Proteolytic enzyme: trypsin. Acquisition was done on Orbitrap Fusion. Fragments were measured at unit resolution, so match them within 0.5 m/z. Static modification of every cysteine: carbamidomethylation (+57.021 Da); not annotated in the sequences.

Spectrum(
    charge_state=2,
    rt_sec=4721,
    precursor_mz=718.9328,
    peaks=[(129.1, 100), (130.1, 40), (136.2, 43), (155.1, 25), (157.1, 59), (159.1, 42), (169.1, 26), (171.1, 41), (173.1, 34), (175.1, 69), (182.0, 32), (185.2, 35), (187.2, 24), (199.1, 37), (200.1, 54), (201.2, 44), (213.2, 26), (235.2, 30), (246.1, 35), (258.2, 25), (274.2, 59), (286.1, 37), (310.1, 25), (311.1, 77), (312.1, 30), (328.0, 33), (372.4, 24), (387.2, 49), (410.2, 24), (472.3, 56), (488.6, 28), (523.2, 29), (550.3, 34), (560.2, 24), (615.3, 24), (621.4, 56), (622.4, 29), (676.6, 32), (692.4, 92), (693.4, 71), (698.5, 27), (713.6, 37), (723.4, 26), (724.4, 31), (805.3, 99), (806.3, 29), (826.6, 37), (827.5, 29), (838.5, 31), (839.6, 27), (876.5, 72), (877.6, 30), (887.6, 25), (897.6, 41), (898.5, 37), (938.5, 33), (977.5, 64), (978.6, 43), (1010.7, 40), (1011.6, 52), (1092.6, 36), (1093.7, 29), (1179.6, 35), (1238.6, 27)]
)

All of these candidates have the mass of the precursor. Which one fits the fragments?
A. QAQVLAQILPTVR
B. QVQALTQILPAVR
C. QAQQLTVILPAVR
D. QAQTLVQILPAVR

Candidate A, QAQVLAQILPTVR. b and y ions matched in the spectrum: 9 for A, 5 for B, 5 for C and 5 for D.

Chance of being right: 99%
Annotation: 175.1 -> y1, 274.2 -> y2, 472.3 -> y4, 698.5 -> y6, 826.6 -> y7, 897.6 -> y8, 1010.7 -> y9, 200.1 -> b2, 328.0 -> b3, 157.1 -> y1-H2O, 310.1 -> b3-H2O, 311.1 -> b3-NH3, 410.2 -> b4-NH3, 523.2 -> b5-NH3